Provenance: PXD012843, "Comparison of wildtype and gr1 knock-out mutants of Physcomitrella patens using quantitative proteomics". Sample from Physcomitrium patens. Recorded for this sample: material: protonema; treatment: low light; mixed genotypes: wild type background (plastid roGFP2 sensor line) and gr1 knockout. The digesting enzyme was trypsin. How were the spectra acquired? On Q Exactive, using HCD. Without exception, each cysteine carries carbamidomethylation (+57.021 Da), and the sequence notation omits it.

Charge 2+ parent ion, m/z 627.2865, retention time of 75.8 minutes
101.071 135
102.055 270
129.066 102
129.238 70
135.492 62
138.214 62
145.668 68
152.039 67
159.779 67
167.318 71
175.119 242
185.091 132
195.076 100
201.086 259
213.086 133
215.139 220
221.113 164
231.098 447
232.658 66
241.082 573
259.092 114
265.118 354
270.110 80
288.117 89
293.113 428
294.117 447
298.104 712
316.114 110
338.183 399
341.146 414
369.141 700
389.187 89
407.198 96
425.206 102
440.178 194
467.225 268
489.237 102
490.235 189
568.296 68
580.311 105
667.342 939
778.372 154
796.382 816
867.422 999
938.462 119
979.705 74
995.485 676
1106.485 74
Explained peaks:
867.422,y7
667.342,y5
796.382,y6
298.104,b3-H2O
369.141,b4-H2O
995.485,y9
241.082,b2-H2O
231.098,a2
293.113,internal EY
338.183,y2
265.118,internal EY-CO
102.055,a1
467.225,y3
201.086,internal AE
175.119,y1
440.178,b5-H2O
778.372,y6-H2O
101.071,internal GA-CO
938.462,y8
259.092,b2
316.114,b3
580.311,y4
129.066,internal GA
425.206,y7-H2O++
489.237,y9-H2O++
288.117,a3
Putative peptide: EEGAAESLEYR
Probability correct: 0.99
Theoretical neutral mass: 1252.5572 Da; Error: +1.0 ppm; Share of listed intensity explained: 77%; Bond coverage: 9 of 10; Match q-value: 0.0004; Protein match: inorganic diphosphatase (LOC112282889, A0A2K1KKI7); Location: 74-84; Taxon: Physcomitrium patens